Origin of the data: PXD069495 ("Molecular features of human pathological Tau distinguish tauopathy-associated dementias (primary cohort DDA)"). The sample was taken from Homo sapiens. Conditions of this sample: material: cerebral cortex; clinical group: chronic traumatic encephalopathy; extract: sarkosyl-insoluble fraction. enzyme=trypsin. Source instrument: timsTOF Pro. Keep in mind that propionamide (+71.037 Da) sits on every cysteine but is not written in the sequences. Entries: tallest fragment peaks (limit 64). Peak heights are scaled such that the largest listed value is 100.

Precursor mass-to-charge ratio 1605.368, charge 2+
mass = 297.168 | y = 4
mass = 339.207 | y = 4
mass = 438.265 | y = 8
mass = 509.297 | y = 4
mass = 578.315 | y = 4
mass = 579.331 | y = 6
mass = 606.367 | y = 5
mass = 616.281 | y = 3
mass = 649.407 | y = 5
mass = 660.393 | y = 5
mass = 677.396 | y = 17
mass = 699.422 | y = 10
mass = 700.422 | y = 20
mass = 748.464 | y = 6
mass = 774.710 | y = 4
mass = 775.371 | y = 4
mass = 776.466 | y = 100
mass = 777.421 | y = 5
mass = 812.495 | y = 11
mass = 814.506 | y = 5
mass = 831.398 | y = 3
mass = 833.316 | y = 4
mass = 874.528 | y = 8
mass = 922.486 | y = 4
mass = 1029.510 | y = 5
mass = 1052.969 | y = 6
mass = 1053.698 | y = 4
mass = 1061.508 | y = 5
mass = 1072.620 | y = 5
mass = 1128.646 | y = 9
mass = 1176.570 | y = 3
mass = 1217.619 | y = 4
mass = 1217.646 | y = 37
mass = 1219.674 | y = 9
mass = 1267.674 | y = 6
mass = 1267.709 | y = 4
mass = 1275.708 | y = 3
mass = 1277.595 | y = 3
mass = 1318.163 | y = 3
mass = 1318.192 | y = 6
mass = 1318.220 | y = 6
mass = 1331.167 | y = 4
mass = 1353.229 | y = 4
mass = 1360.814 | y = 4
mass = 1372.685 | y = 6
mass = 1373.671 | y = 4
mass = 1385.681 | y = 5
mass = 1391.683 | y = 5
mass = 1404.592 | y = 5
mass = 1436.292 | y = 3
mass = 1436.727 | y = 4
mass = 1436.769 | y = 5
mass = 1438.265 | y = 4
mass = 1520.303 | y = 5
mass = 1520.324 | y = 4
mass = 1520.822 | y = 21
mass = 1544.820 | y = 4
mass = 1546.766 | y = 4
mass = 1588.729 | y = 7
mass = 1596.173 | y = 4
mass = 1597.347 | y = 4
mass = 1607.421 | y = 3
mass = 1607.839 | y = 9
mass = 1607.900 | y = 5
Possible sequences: {"VAPAPAAVVPPTGPGMAPVPTGVFTDIPISNIR": "60%"}
Observed mass: 3208.721 Da
Ion assignments: b4 at 339.207; a8 at 649.407; b8 at 677.396; y6 at 699.422; b9 at 776.466; y7 at 812.495; b13 at 1128.646; y24++ at 1217.646; y29++ at 1436.292; y31++ at 1520.324